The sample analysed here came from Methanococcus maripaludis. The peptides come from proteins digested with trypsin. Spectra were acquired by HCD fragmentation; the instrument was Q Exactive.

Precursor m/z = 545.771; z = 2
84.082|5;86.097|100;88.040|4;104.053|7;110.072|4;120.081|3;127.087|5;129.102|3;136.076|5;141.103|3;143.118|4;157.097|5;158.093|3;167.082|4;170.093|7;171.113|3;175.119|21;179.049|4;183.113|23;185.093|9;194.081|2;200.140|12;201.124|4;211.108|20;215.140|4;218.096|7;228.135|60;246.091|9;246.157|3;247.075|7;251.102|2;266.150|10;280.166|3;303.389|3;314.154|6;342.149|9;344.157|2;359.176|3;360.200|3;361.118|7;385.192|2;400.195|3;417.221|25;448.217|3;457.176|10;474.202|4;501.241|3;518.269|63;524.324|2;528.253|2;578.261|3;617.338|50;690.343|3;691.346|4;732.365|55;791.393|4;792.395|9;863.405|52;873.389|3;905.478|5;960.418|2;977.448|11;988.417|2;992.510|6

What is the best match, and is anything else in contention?
LNMDVTGNAR
Assignment confidence: 99%

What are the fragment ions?
y1 +R = 175.119, y2 +A = 246.157, y3 +N = 360.200, y4 +G = 417.221, y5 +T = 518.269, y6 +V = 617.338, y7 +D = 732.365, y8 +M = 863.405, y9 +N = 977.448, b2 +LN = 228.135, b3 +M = 359.176, b4 +D = 474.202, y1-NH3 = 158.093, y4-NH3 = 400.195, y5-NH3 = 501.241, y9-NH3 = 960.418, b2-NH3 = 211.108, b3-NH3 = 342.149, b4-NH3 = 457.176, a2 = 200.140, int VT-H2O = 183.113, int VT = 201.124, int NM-CO = 218.096, int NM = 246.091, int MD = 247.075, int TGNA = 344.157, int NMD = 361.118, L/I immonium = 86.097, D immonium = 88.040, M immonium = 104.053

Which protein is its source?
TldD protein (HNP94_000239, A0A7J9PP27), residues 326 to 335; the same sequence is also encoded elsewhere (other genes: 13).

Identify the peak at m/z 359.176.
mz=359.176; ion=b3; description=the first 3 residues (LNM), charge 1+